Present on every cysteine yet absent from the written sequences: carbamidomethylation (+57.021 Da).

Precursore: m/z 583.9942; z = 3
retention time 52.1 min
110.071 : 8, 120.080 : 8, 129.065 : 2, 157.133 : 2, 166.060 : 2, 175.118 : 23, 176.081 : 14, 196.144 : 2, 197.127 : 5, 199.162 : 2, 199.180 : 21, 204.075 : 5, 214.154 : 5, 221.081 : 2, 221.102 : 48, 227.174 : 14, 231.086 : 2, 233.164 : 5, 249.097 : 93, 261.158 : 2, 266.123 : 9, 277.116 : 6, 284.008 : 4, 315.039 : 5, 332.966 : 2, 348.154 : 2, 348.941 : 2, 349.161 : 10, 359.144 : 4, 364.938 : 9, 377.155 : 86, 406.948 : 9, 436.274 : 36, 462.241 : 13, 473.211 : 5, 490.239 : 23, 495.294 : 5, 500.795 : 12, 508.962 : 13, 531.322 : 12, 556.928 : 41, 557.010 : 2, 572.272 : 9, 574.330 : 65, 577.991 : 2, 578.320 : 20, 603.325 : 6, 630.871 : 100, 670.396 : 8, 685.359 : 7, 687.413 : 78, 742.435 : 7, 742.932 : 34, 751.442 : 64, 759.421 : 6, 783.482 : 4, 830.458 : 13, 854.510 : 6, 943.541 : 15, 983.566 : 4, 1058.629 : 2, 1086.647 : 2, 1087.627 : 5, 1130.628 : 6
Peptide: [Gln->pyro-Glu]-QHQIIFEAIRGVSIR
Confidence: 0.99
Chemical formula: C79H128N24O21; Theoretical neutral mass: 1748.9686 Da; Share of listed intensity explained: 74%; Cleavages seen: 8 of 14; Protein: MAM domain-containing protein 2 (MAMDC2, Q7Z304); Residues the ladder does not order: Q1-H2, A8-R10, G11-I14
Peak labels: imm. H = 110.071 | imm. F = 120.080 | y1 = 175.118 | internal-II-28 = 199.180 | a2 = 221.102 | internal-II = 227.174 | b2-18 = 231.086 | internal-IF-28 = 233.164 | b2 = 249.097 | internal-IF = 261.158 | internal-HQ = 266.123 | internal-FE = 277.116 | internal-FEA = 348.154 | a3 = 349.161 | b3-18 = 359.144 | b3 = 377.155 | y8(2+) = 436.274 | a4 = 462.241 | b4-17 = 473.211 | b4 = 490.239 | y9(2+) = 500.795 | y5 = 531.322 | y10(2+) = 574.330 | p-18(3+) = 577.991 | p-17(3+) = 578.320 | b5 = 603.325 | y11(2+) = 630.871 | y6-17 = 670.396 | y13-18(2+) = 742.435 | y13-17(2+) = 742.932 | y13(2+) = 751.442 | y7-17 = 783.482 | y8-17 = 854.510 | y9-17 = 983.566 | y10-17 = 1130.628

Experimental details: Sample: Homo sapiens. Proteins were proteolysed with trypsin. Spectra were acquired by HCD fragmentation.